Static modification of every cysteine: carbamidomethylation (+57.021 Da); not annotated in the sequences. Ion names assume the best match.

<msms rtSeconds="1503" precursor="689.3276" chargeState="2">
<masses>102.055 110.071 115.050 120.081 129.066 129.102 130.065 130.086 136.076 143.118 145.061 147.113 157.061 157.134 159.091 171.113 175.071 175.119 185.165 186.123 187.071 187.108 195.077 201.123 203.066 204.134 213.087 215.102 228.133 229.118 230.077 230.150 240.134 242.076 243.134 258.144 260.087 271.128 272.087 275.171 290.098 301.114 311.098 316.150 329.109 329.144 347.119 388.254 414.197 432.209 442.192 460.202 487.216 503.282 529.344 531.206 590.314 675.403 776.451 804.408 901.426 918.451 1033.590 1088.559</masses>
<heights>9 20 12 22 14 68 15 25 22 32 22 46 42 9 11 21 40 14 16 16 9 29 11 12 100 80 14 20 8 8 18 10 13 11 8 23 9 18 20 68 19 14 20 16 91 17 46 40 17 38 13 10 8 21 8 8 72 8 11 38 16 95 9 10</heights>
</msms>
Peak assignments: 147.113 = y1 +K, 204.134 = y2 +G, 275.171 = y3 +A, 388.254 = y4 +L, 503.282 = y5 +D, 590.314 = y6 +S, 804.408 = y8 +DV, 918.451 = y9 +N, 1088.559 = y11 +GI, 203.066 = b2 +SD, 290.098 = b3 +S, 347.119 = b4 +G, 460.202 = b5 +I, 129.102 = y1-H2O, 130.086 = y1-NH3, 186.123 = y2-H2O, 187.108 = y2-NH3, 258.144 = y3-NH3, 901.426 = y9-NH3, 272.087 = b3-H2O, 329.109 = b4-H2O, 442.192 = b5-H2O, 175.071 = a2, 432.209 = a5, 129.066 = int. AG, 143.118 = int. GI-CO, 145.061 = int. SG, 171.113 = int. GI, 201.123 = int. DL-CO, 215.102 = int. DV, 228.133 = int. IN, 229.118 = int. DL, 230.077 = int. ND, 242.076 = int. DSG-H2O, 260.087 = int. DSG, 316.150 = int. SDL, 329.144 = int. NDV
Rank 1: SDSGINDVSDLAGK (99%)
Elemental formula: C55H92N16O25 | Cleavages seen: 11 of 13 | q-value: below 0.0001 | Organism: Aliivibrio salmonicida | Precursor neutral mass: 1376.641 Da | Order taken from the database: S1-D2, D7-V8

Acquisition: Origin (species): Aliivibrio salmonicida LFI1238. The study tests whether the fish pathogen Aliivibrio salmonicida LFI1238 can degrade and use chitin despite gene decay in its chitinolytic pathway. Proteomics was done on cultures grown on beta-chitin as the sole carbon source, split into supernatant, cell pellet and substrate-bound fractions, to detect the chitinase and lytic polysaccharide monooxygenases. Sample details: strain: LFI1238; medium: minimal medium with 1% beta-chitin as sole carbon source; time: mid-exponential phase. The sample was digested using trypsin. Note that the data were acquired on Q Exactive with HCD fragmentation.